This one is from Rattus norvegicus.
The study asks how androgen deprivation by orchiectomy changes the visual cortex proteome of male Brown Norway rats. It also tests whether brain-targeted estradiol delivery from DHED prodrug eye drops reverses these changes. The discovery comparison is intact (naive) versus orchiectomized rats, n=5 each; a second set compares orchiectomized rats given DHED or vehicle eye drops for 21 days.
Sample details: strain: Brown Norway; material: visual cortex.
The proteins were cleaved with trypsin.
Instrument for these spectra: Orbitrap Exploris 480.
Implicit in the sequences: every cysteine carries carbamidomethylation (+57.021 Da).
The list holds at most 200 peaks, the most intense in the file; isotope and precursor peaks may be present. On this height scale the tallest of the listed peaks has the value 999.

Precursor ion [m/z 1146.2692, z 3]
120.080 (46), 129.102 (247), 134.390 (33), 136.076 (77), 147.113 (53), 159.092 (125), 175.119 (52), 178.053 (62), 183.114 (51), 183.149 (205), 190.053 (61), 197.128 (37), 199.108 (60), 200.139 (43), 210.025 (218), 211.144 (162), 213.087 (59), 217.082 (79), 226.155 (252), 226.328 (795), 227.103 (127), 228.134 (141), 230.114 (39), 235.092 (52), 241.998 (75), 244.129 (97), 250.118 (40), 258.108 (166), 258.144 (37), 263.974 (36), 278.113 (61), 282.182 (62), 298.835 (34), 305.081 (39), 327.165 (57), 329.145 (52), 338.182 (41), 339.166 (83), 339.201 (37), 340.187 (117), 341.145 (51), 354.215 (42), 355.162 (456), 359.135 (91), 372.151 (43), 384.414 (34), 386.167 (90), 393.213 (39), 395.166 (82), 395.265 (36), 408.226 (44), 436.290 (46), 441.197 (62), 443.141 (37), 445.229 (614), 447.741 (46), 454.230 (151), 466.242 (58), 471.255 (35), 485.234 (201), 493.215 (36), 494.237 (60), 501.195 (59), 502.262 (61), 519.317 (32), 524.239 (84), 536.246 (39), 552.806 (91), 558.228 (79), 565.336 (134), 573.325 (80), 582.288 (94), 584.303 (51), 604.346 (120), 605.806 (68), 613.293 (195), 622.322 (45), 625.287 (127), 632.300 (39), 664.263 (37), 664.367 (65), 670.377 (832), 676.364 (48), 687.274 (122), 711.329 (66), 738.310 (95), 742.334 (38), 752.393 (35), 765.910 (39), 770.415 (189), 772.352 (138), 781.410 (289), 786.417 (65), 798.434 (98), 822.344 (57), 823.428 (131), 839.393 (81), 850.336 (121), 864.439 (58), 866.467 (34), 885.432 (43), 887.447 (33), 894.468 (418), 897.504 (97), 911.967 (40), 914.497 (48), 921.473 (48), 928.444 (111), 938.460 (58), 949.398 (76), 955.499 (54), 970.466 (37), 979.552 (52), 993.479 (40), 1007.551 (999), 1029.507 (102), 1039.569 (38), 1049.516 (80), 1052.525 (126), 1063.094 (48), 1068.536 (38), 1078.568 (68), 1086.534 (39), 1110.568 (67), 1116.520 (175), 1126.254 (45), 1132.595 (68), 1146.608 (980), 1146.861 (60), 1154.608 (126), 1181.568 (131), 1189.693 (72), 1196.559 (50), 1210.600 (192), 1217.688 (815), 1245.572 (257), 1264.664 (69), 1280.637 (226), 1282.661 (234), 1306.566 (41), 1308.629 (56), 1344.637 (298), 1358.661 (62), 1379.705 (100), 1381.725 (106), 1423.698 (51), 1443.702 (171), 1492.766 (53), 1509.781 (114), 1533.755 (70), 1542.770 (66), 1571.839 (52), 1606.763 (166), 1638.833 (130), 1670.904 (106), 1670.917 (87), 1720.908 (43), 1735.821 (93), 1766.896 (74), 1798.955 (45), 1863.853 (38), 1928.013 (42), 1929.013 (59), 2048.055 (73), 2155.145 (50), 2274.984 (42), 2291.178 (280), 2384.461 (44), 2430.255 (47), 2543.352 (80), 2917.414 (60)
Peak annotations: b10 at 1007.55, y6 at 670.38, b12 at 1217.69, y4 at 445.23, PEQ internal at 355.16, b9 at 894.47, y7-NH3 at 781.41, y11 at 1282.66, b5 at 485.23, b6 at 613.29, DQPL internal at 454.23, PKPLE internal at 565.34, b8 at 823.43, y14 at 1638.83, y10 at 1154.61, LPE internal at 340.19, y13 at 1509.78, y12 at 1381.73, y7 at 798.43, y8 at 897.50, PEQVQ internal at 582.29, b11^2 at 552.81, QEQ internal at 386.17, b16 at 1670.92, y22 at 2543.35, y5 at 573.33, y2-H2O at 217.08, y15 at 1766.90, a12 at 1189.69, y11-H2O at 1264.66, y19^2 at 1110.57, PEQVQE internal at 711.33, PLPEQV internal at 664.37, b15^2 at 786.42, PLA internal at 282.18, b18 iso1 at 1929.01, b18-H2O^2 at 955.50, y13-NH3 at 1492.77, y2 at 235.09, a10 at 979.55, b15 at 1571.84, PDQ internal at 341.15, b20 at 2155.15, y21 at 2430.26, PKPL internal at 436.29, b9^2 at 447.74, b17 at 1798.96, PDQPLA internal at 622.32, b18 at 1928.01, QPK internal at 354.22, QPL internal at 339.20, PLAL internal at 395.27, a9 at 866.47
Putative peptide: KGSPDQPLALPLPEQVQEQVQEQVQPKPLES [0.99]
PTMs: none; Molecular formula: C151H246N40O51; Explained intensity: 42%; Cleavages seen: 20 of 30; Source protein: Apolipoprotein A-IV (Apoa4, P02651); Organism: Rattus norvegicus; Observed mass: 3435.786 Da; Order taken from the database: K1-D5, P7-L8, P13-Q15, E22-Q23, P28-L29, E30-S31